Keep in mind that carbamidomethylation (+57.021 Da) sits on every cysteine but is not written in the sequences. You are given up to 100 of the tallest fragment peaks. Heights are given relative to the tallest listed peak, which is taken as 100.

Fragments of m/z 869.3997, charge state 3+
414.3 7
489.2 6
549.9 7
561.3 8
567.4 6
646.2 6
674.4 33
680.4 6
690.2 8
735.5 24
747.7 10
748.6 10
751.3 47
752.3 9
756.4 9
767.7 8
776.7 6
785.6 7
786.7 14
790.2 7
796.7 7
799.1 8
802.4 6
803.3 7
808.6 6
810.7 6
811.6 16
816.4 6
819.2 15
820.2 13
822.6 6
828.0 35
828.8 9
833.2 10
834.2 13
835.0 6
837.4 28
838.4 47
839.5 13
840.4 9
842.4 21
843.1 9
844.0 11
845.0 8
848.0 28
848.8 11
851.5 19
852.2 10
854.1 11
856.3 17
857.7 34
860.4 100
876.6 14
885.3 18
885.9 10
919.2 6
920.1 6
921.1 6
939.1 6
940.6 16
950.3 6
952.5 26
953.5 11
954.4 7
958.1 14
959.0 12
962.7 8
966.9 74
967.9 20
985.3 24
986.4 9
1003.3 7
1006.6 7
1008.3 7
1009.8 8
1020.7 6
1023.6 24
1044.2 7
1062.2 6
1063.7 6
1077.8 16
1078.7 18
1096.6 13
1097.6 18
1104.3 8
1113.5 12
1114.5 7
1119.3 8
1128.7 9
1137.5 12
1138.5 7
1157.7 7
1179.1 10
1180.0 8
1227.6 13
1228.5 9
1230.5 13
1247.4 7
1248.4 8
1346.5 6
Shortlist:
1. GKDIFIYDGQNQNQM(+15.99)SPSSEGFK | very strong, 99%
Modified residues: oxidation on M15 | Elemental formula: C112H168N30O40S | Calculated mass: 2605.1755 Da | Error: +0.7 ppm | Bond coverage: 14 of 22 | Protein match: Leukocyte surface antigen CD47 (CD47, A0A3Q2H238) | Protein positions: 62-84 | Measured neutral mass: 2605.177 Da | Order not shown by the fragments: G1-I4, G9-Q10, N11-Q12, P17-S18, S19-E20, G21-F22
Peak labels: 414.3 = b4 | 561.3 = b5 | 567.4 = y5 | 674.4 = b6 | 690.2 = b12++ | 735.5 = y13++ | 751.3 = y7 | 752.3 = y7 13C | 811.6 = b14++ | 828.0 = y15++ | 837.4 = b7 | 838.4 = y8 | 839.5 = y8 13C | 885.9 = y16++ | 952.5 = b8 | 953.5 = b8 13C | 966.9 = y17++ | 985.3 = y9 | 986.4 = y9 13C | 1023.6 = y18++ | 1113.5 = y10 | 1114.5 = y10 13C | 1128.7 = b20++ | 1137.5 = b10 | 1138.5 = b10 13C | 1227.6 = y11 | 1228.5 = y11 13C | 1230.5 = b22++

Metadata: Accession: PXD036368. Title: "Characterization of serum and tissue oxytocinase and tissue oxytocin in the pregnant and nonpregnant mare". Sample source (organism): Equus caballus. The digestion used trypsin. Acquisition was done on Orbitrap Fusion. Low-resolution MS/MS; allow 0.5 m/z on fragment masses.